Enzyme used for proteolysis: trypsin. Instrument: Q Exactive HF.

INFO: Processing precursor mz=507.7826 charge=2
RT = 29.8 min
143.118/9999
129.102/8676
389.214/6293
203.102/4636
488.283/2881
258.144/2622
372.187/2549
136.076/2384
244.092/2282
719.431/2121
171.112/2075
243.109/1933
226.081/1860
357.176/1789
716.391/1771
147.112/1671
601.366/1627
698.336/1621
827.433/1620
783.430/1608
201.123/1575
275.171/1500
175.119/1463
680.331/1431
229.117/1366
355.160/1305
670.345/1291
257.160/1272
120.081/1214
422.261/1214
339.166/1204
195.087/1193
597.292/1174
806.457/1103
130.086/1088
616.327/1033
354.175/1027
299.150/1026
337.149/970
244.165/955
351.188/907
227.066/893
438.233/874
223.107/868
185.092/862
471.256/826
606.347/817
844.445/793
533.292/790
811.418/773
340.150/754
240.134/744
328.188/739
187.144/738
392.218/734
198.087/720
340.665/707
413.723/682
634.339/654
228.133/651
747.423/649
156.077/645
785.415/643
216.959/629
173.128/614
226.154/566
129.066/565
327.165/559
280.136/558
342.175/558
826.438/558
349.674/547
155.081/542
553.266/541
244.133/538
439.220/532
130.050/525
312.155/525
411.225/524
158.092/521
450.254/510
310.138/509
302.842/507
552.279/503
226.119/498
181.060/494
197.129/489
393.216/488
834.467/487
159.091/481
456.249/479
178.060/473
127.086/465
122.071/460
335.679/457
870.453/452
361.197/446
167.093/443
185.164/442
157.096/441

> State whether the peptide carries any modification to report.
No, none to report.

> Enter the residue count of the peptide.
A total of 9 residues.

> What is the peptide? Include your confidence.
1. AVQDLVNQK, probability 0.99

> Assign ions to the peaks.
ion	m/z
y1-H2O	129.102
y1-NH3	130.086
a2	143.118
y1	147.112
b2	171.112
y2-H2O	257.160
y2-NH3	258.144
y2	275.171
internal DLV	328.188
internal VNQ	342.175
internal QDL	357.176
y3-NH3	372.187
y3	389.214
y7-H2O++	413.723
y4-NH3	471.256
y4	488.283
y5	601.366
y6	716.391
y7-H2O	826.438
y7	844.445